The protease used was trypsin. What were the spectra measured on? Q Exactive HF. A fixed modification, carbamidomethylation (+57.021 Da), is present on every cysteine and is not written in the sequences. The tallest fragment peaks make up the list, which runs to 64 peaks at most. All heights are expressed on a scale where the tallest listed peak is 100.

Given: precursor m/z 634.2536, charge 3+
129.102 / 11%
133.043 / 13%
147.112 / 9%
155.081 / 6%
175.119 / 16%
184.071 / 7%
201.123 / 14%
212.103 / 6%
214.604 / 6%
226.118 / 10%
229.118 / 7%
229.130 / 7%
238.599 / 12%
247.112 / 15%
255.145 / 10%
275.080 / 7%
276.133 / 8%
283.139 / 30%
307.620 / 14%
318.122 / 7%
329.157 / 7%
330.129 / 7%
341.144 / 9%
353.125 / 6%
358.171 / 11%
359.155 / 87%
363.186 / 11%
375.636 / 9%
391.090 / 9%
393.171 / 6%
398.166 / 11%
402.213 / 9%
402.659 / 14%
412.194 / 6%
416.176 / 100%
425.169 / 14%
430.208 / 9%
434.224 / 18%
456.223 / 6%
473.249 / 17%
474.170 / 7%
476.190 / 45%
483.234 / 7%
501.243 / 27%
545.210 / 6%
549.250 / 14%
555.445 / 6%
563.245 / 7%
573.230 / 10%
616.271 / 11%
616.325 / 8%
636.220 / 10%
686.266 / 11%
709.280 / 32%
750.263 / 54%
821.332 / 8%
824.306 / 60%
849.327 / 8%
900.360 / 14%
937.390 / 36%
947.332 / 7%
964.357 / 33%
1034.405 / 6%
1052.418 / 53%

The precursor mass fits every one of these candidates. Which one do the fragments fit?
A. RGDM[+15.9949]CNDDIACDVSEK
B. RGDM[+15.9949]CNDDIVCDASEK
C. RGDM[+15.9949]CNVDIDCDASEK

C = RGDM[+15.9949]CNVDIDCDASEK. Matched fragment ions of the b and y series: 8 for A, 11 for B and 17 for C.

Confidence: confident
Explained peaks:
147.11  y1
363.19  y3
434.22  y4
549.25  y5
709.28  y6
824.31  y7
937.39  y8
1052.42  y9
329.16  b3
476.19  b4
238.60  b4²⁺
636.22  b5
750.26  b6
375.64  b6²⁺
849.33  b7
425.17  b7²⁺
964.36  b8
129.10  y1-H2O
1034.41  y9-H2O
412.19  b4-CH4SO
686.27  b6-CH4SO
900.36  b8-CH4SO
947.33  b8-NH3
474.17  b8-NH3²⁺
821.33  a7
201.12  internal DI-CO
229.12  internal DI
275.08  internal CN
391.09  internal DCD
133.04  immonium C(cam)